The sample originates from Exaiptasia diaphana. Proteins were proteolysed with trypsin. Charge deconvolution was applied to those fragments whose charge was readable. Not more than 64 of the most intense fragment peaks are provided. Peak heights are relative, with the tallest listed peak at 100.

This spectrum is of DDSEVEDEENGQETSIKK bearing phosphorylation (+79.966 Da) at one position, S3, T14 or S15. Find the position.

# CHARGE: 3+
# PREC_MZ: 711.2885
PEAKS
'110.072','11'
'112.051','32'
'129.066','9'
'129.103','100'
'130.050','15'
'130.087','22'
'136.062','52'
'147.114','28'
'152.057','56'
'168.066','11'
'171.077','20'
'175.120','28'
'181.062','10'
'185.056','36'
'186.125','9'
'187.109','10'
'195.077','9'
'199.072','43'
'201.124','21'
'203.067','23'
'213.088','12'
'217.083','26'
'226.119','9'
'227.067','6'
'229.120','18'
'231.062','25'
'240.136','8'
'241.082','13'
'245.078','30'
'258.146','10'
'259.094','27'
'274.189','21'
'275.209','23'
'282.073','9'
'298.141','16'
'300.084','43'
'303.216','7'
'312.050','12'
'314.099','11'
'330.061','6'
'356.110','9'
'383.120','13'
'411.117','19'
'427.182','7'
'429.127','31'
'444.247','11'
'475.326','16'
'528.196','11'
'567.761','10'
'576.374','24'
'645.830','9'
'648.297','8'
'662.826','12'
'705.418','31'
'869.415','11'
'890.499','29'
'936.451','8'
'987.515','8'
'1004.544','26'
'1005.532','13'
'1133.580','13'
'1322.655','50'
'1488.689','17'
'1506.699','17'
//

It is S3, and not T14, that fits y6 at 705.418, y8 at 890.499 and y9 at 1004.544. Agreement with y6 at 705.418, y8 at 890.499 and y9 at 1004.544 is found for S3 but not for S15. The residue carrying it is S3: DDS[+79.9663]EVEDEENGQETSIKK.

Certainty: near certain, 99%
Fragment matches:
129.103 → y1-H2O
130.087 → y1-NH3
147.114 → y1
203.067 → a2
231.062 → b2
275.209 → y2
300.084 → b3-H3PO4
429.127 → b4-H3PO4
475.326 → y4
528.196 → b5-H3PO4
576.374 → y5
705.418 → y6
890.499 → y8
987.515 → y9-NH3
1004.544 → y9
1133.580 → y10
1488.689 → y13-H2O
1506.699 → y13